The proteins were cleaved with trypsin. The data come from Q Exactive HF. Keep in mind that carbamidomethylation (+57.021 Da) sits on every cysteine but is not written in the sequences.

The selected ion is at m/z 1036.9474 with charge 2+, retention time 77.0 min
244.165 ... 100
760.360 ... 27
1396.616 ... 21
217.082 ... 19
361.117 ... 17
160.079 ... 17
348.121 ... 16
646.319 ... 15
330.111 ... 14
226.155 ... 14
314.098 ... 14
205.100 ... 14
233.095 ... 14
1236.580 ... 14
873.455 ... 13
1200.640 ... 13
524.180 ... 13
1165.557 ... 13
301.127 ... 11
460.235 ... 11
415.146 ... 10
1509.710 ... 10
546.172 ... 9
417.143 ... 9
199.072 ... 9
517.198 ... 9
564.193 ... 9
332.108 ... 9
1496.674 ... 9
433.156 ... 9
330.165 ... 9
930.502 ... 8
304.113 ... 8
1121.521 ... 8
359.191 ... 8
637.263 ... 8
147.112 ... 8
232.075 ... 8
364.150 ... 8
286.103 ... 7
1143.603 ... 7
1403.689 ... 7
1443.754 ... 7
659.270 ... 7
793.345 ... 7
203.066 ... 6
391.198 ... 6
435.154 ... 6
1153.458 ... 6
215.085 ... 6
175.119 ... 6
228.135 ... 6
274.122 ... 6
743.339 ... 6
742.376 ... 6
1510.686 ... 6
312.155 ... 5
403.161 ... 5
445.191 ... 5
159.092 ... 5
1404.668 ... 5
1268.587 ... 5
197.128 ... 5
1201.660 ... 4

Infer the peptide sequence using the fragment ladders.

A precursor at m/z 1036.9474 with charge 2+ means a neutral mass of 2071.880 Da.

y ions read from the C-terminal end; the starting point is water plus a proton (19.018):
y1 147.112: +128.094 = K
y2 244.165: +97.053 = P
y3 359.191: +115.026 = D
y4 460.235: +101.044 = T
y5 646.319: +186.084 = W
y6 760.360: +114.041 = N
y7 873.455: +113.095 = L/I
y9 1165.557: +292.102 = possibly E + Y (order not shown)
y10 1236.580: +71.023 = A
y11 1396.616: +160.036 = C(+57.02)
y12 1509.710: +113.094 = L/I
From: last y ion; to: whole peptide (MH+); difference: 563.18 = unidentified residues

The b ladder begins at 1.007 (a proton) and is read from the N-terminus:
b2 233.095: +232.088 = possibly M + T (order not shown)
b3 348.121: +115.026 = D
b4 435.154: +87.033 = S
b5 564.193: +129.039 = E

Together the steps give [gap 232.088]DSELCA[gap 292.102]LNWTDPK, with each open stretch written as its mass. L stands for leucine or isoleucine, which have the same mass.

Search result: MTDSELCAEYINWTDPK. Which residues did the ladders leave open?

MT accounts for the 232.088 gap (calc. 232.088).
EY accounts for the 292.102 gap (calc. 292.106).
Whole peptide: calculated 2071.887 Da, measured 2071.880.

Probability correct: 0.99
Labelled peaks: 147.112 -> y(1)+, 159.092 -> W immonium, 199.072 -> int TD-H2O, 203.066 -> int DS, 205.100 -> a(2)+, 215.085 -> b(2)-H2O+, 217.082 -> int TD, 226.155 -> y(2)-H2O+, 228.135 -> int IN, 232.075 -> int CA, 233.095 -> b(2)+, 244.165 -> y(2)+, 274.122 -> int LC, 286.103 -> int TDS-H2O, 301.127 -> int NW, 304.113 -> int TDS, 312.155 -> int SEL-H2O, 314.098 -> int DSE-H2O, 330.111 -> b(3)-H2O+, 330.165 -> int SEL, 332.108 -> int DSE, 348.121 -> b(3)+, 359.191 -> y(3)+, 361.117 -> int CAE, 364.150 -> int AEY, 391.198 -> int YIN, 403.161 -> int ELC, 417.143 -> b(4)-H2O+, 433.156 -> int TDSE, 435.154 -> b(4)+, 445.191 -> int DSEL, 460.235 -> y(4)+, 524.180 -> int CAEY, 564.193 -> b(5)+, 646.319 -> y(5)+, 659.270 -> b(6)-H2O+, 743.339 -> y(6)-NH3+, 760.360 -> y(6)+, 873.455 -> y(7)+, 1165.557 -> y(9)+, 1236.580 -> y(10)+, 1396.616 -> y(11)+, 1509.710 -> y(12)+